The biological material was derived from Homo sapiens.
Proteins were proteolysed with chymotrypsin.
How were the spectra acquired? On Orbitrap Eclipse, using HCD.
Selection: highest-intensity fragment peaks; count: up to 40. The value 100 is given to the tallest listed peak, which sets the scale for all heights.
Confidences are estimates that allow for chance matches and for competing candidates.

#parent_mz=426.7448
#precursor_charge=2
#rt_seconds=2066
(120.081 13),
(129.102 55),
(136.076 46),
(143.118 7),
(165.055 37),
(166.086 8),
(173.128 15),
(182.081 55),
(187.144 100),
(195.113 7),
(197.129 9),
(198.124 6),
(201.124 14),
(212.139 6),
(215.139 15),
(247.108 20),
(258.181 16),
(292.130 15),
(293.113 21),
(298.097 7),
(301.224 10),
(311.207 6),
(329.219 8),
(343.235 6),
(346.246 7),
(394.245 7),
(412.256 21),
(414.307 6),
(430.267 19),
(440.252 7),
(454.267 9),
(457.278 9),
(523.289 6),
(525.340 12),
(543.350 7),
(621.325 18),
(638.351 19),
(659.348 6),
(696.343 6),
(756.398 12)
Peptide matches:
1. TLKSIQY: firm
Elemental formula: C39H65N9O12 | Mass error: -0.3 ppm | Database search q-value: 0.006 | Taxon: Homo sapiens
Fragment assignments: 182.081: y(1), 638.351: y(5), 215.139: b(2), 343.235: b(3), 430.267: b(4), 543.350: b(5), 292.130: y(2)-H2O, 293.113: y(2)-NH3, 621.325: y(5)-NH3, 197.129: b(2)-H2O, 412.256: b(4)-H2O, 525.340: b(5)-H2O, 187.144: a(2), 173.128: int SI-CO, 201.124: int SI, 311.207: int LKS-H2O, 329.219: int LKS, 457.278: int KSIQ, 136.076: imm. Y